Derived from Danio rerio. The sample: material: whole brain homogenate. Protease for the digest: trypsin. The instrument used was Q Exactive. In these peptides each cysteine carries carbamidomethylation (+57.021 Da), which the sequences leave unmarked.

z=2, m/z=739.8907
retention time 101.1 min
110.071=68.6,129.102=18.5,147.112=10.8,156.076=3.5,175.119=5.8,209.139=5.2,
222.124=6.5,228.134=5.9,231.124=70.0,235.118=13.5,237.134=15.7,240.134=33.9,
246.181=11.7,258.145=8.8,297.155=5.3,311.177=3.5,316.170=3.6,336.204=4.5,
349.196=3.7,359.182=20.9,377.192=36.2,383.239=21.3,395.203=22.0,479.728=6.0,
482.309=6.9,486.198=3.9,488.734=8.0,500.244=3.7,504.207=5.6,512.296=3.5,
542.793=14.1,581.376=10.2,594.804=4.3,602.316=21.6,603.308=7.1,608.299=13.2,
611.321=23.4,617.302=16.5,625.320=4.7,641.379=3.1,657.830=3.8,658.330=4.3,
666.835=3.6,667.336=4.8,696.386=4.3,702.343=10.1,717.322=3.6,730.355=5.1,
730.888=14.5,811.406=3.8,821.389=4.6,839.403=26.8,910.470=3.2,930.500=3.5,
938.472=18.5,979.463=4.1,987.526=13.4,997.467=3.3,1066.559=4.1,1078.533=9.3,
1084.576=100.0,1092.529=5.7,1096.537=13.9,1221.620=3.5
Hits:
- EKHPGSFDVVHVK: confident
PTMs: none; Formula: C67H103N19O19; Monoisotopic mass: 1477.7678 Da; Bonds covered: 9 of 12; Protein match: Small ribosomal subunit protein eS4 (rps4x, Q642H9); Neutral mass: 1477.767 Da; Residues whose order the peaks leave open: E1-K2, S6-D8
Ions assigned:
- H immonium, 110.071
- y1-H2O, 129.102
- y1, 147.112
- VH-CO internal, 209.139
- HP internal, 235.118
- VH internal, 237.134
- b2-H2O, 240.134
- y2, 246.181
- b2, 258.145
- VVH internal, 336.204
- b3-H2O, 377.192
- y3, 383.239
- b3, 395.203
- y4, 482.309
- PGSFD internal, 504.207
- y10++, 542.793
- y5, 581.376
- y11-H2O++, 602.316
- b11-H2O++, 608.299
- y11++, 611.321
- b11++, 617.302
- b12-H2O++, 657.830
- b12-NH3++, 658.330
- b12++, 666.835
- b12++ M+1, 667.336
- precursor-H2O++, 730.888
- y8, 930.500
- b9-H2O, 979.463
- y9, 987.526
- b9, 997.467
- y10-H2O, 1066.559
- b10-H2O, 1078.533
- y10, 1084.576
- b10, 1096.537
- y11, 1221.620